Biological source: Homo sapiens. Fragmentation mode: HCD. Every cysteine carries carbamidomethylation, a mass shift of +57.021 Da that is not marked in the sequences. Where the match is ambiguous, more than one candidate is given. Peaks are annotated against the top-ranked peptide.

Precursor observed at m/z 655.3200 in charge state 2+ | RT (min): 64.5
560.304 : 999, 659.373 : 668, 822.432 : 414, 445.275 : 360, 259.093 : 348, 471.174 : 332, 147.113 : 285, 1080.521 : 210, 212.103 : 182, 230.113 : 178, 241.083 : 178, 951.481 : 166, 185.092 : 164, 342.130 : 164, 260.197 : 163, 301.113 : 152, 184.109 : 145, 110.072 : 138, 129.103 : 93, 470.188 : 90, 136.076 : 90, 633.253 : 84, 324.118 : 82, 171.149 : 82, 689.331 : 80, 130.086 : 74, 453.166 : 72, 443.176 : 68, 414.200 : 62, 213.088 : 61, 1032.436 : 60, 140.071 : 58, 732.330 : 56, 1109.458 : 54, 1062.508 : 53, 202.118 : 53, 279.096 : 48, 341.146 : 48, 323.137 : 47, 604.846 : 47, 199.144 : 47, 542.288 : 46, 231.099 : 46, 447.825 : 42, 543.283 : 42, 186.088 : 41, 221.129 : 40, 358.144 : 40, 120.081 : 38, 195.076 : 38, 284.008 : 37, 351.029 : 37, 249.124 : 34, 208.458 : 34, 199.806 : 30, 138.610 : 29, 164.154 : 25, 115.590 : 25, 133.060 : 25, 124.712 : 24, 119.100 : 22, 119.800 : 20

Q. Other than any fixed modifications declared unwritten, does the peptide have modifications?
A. Yes, list deamidation on N7.

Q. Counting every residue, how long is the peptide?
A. 11 residues long.

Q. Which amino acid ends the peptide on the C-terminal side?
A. Lysine [K].

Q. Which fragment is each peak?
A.
y5 560.304
y6 659.373
y7 822.432
y4 445.275
EE internal 259.093
b4-NH3 471.174
y1 147.113
y9 1080.521
b2-H2O 212.103
b2 230.113
EE-H2O internal 241.083
y8 951.481
b3-NH3 342.130
y2 260.197
N(+0.98)GQ internal 301.113
y1-H2O 129.103
b4-H2O 470.188
immonium Y 136.076
b5-H2O 633.253
y1-NH3 130.086
N(+0.98)GQL internal 414.200
b2-NH3 213.088
b9-H2O 1032.436
y9-H2O 1062.508
a2 202.118
b3-H2O 341.146
TE internal 231.099
y5-NH3 543.283
GQ internal 186.088

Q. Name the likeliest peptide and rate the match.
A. QTEEYVN(+0.98)GQLK, very high

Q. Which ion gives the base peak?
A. mz=560.304; ion=y5; description=the last 5 residues (NGQLK), charge 1+